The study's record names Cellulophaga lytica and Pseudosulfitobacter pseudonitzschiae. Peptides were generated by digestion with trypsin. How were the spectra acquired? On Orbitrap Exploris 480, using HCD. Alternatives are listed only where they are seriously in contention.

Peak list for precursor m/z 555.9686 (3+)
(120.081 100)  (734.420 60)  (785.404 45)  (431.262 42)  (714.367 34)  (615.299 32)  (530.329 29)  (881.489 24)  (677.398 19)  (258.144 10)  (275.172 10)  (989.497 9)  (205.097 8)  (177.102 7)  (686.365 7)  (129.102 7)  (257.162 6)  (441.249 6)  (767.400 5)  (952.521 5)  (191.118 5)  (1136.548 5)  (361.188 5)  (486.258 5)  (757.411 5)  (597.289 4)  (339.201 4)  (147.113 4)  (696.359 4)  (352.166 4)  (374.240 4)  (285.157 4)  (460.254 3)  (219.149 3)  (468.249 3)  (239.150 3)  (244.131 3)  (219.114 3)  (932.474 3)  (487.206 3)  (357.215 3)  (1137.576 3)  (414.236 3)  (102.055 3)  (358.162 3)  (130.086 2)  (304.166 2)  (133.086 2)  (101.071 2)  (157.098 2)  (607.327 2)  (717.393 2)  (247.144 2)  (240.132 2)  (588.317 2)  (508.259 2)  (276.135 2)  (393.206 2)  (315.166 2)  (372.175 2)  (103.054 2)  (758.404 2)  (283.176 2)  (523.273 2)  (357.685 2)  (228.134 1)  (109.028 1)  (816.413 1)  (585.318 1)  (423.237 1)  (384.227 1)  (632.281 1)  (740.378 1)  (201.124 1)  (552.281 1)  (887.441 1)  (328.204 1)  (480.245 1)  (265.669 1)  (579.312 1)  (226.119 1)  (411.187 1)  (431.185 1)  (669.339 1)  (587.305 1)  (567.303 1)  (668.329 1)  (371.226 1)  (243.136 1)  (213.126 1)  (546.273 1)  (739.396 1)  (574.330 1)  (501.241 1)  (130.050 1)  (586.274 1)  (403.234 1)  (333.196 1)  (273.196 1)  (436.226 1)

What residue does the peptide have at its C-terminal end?
It is lysine (K).

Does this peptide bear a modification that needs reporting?
The answer is no.

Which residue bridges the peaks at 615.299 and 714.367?
A residue mass of 99.068, that of valine (V), matches the observed gap of 99.068.

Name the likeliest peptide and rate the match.
KDLEEVAFGFVGVQK, very high

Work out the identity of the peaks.
101.071: Imm-Q, 102.055: Imm-E, 120.081: Imm-F, 129.102: y1-18, 130.086: y1-17, 147.113: y1, 157.098: internal-VG, 177.102: internal-FG-28, 191.118: internal-AF-28, 205.097: internal-FG, 219.114: internal-AF, 219.149: internal-FV-28, 226.119: b2-18, 228.134: internal-VQ, 243.136: internal-LE, 244.131: b2, 247.144: internal-FV, 257.162: y2-18, 258.144: y2-17, 265.669: y5^2, 275.172: y2, 276.135: internal-AFG, 285.157: internal-GVQ, 304.166: internal-GFV, 339.201: y6^2, 352.166: internal-FGF, 357.215: b3, 357.685: b6^2, 358.162: internal-DLE, 361.188: internal-GFVG, 372.175: internal-LEE, 374.240: y3, 384.227: internal-VGVQ, 393.206: b7^2, 403.234: internal-FVGV, 414.236: y4-17, 431.262: y4, 441.249: y8^2, 468.249: b4-18, 486.258: b4, 487.206: internal-DLEE, 530.329: y5, 587.305: a5, 597.289: b5-18, 615.299: b5, 677.398: y6, 696.359: b13^2, 714.367: b6, 717.393: y7-17, 734.420: y7, 757.411: a7, 767.400: b7-18, 785.404: b7, 881.489: y8, 932.474: b8, 952.521: y9, 989.497: b9

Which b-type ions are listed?
b2, b3, b4, b5, b6, b7, b8, b9 and b13.

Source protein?
Ribonuclease Y (rny, F0RFB2, Cellulophaga lytica), residues 449 to 463.

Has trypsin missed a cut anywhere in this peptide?
1, after K1.